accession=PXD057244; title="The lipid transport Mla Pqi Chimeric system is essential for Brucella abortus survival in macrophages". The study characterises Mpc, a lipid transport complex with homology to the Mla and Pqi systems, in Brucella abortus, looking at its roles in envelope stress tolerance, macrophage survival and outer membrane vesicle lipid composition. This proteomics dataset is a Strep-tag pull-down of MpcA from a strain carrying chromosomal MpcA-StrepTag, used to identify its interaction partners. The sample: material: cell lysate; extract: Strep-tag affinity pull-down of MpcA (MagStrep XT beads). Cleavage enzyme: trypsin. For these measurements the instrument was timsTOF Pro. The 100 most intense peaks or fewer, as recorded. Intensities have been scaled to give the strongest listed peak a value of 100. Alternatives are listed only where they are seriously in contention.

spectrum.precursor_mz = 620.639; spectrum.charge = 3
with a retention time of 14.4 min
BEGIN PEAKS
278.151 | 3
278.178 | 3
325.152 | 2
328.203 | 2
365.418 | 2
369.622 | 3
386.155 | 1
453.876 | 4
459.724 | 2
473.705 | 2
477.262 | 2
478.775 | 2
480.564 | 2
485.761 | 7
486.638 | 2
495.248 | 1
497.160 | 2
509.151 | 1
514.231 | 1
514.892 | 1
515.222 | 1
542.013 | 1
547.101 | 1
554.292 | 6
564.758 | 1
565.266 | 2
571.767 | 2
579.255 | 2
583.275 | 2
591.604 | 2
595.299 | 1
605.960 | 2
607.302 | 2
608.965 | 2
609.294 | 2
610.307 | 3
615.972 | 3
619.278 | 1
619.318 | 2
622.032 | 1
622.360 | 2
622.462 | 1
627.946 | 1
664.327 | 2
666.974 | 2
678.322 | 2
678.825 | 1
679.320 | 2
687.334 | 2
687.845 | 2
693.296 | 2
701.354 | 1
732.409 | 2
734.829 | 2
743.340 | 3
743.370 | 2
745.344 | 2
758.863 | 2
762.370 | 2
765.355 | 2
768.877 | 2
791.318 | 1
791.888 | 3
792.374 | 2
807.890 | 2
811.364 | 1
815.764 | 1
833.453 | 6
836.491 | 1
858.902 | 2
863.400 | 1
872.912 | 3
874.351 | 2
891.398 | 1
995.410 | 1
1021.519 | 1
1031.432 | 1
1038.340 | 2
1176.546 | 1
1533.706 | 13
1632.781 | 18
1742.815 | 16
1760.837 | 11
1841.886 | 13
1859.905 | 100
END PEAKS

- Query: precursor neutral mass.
  Evaluating 3 × (m/z − 1.00728) gives 1858.895 Da.

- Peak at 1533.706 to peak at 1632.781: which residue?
  For a gap of 99.075, the match is valine (V), with residue mass 99.068.

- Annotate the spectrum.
  278.151 -> y2, 485.761 -> y8++, 514.231 -> b8++, 554.292 -> y9++, 564.758 -> b9++, 610.307 -> y10-NH3++, 678.322 -> b11++, 678.825 -> b11++ isotope, 687.334 -> y11++, 732.409 -> y6, 791.888 -> b13++, 807.890 -> y13-H2O++, 833.453 -> y7, 1533.706 -> y12, 1632.781 -> y13, 1742.815 -> y14-H2O, 1760.837 -> y14, 1859.905 -> parent

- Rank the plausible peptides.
  VQVC(+57.02)HEHHTINQVMK, 99%

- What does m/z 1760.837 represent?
  The m/z 1760.837 peak is y14, meaning the last 14 residues (QVCHEHHTINQVMK), charge 1+.

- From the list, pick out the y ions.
  y2, y6, y7, y8, y9, y11, y12, y13 and y14.